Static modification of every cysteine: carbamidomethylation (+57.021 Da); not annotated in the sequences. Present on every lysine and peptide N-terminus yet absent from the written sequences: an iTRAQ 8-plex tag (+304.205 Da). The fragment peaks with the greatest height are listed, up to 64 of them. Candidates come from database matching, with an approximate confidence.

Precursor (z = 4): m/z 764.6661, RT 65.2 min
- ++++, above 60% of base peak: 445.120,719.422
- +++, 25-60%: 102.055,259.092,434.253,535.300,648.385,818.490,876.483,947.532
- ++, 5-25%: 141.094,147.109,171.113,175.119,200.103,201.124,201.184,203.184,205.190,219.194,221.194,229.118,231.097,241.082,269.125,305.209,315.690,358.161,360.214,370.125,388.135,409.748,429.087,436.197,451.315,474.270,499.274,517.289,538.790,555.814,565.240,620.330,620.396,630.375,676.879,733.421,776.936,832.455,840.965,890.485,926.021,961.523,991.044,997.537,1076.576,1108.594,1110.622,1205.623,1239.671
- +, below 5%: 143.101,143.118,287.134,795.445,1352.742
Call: ETLAVEEEVAQSLLELKECTR
Est. probability: 99%
Also possible: n/a
Modifications: only the fixed ones; Monoisotopic mass: 3054.6368 Da; Error: -0.5 ppm; Intensity explained: 75%; Backbone bonds with an ion: 19 of 20; Order taken from the database: C19-T20
Assigned peaks: 719.422 (b(4)+); 648.385 (b(3)+); 818.490 (b(5)+); 259.092 (EE internal); 947.532 (b(6)+); 535.300 (b(2)+); 876.483 (y(12)++); 102.055 (E immonium); 434.253 (b(1)+); 776.936 (y(10)++); 241.082 (EE-H2O internal); 565.240 (y(4)+); 676.879 (y(8)++); 1205.623 (b(8)+); 517.289 (b(2)-H2O+); 229.118 (VE internal); 1076.576 (b(7)+); 555.814 (y(6)++); 733.421 (y(9)++); 620.330 (y(7)++); 832.455 (y(11)-NH3++); 840.965 (y(11)++); 630.375 (b(3)-H2O+); 436.197 (y(3)+); 201.124 (SL internal); 1110.622 (y(6)+); 175.119 (y(1)+); 370.125 (EEE-H2O internal); 388.135 (EEE internal); 926.021 (y(13)++); 997.537 (y(5)+); 171.113 (AV internal); 358.161 (VEE internal); 231.097 (EE-CO internal); 305.209 (cleaved tag); 499.274 (y(5)++); 269.125 (AQS-H2O internal); 1239.671 (y(7)+); 200.103 (AQ internal); 620.396 (a(3)+); 143.118 (AV-CO internal); 287.134 (AQS internal); 1352.742 (y(8)+)

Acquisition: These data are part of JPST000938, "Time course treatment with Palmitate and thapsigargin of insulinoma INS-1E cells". The specimen is from Rattus rattus. Sample details: material: INS-1E insulinoma cells; strain: INS-1E. Peptides were generated by digestion with trypsin. Peptides were fragmented with HCD and the spectra were recorded on LTQ Orbitrap Velos.